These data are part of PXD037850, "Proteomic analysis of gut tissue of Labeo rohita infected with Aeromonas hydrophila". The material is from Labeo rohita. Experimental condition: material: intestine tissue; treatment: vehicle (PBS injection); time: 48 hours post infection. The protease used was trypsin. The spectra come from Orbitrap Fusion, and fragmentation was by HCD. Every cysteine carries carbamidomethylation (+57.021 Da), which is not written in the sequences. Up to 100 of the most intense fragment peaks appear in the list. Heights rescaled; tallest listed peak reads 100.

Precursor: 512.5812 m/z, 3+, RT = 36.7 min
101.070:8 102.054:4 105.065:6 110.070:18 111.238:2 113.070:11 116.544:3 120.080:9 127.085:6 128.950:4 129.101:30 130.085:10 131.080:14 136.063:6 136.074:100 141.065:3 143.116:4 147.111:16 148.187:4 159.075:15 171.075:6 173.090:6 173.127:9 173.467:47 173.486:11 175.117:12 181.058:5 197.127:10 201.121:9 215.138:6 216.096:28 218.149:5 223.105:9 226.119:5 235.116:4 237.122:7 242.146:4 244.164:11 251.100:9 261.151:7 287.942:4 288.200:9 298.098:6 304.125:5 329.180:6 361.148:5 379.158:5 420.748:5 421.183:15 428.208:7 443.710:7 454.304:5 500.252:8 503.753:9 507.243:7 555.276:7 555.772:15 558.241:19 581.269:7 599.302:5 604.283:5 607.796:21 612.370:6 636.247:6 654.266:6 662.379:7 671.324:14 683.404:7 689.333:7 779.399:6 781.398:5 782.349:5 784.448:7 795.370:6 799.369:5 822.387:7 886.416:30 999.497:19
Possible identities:
#1 GTYSQLSQLHCNK (secure)
PTMs: only the fixed ones
Elemental formula: C64H102N20O22S
Mass error: +1.3 ppm
Intensity explained: 59%
Precursor neutral mass: 1534.722 Da
Peak assignments: immonium Q (101.070), immonium H (110.070), y1-H2O (129.101), y1-NH3 (130.085), y2²⁺ (131.080), immonium Y (136.074), b2-H2O (141.065), y1 (147.111), b2 (159.075), int(LS-CO) (173.127), int(LS) (201.121), int(SQ) (216.096), int(YS-CO) (223.105), int(QL) (242.146), int(YS) (251.100), y2 (261.151), b3-H2O (304.125), int(SQL) (329.180), int(YSQ-H2O) (361.148), int(YSQ) (379.158), y3 (421.183), y7²⁺ (443.710), y8²⁺ (500.252), y9-H2O²⁺ (555.276), y9-NH3²⁺ (555.772), y4 (558.241), y10²⁺ (607.796), y5 (671.324), y11²⁺ (689.333), y6-NH3 (782.349), y7 (886.416), y8 (999.497)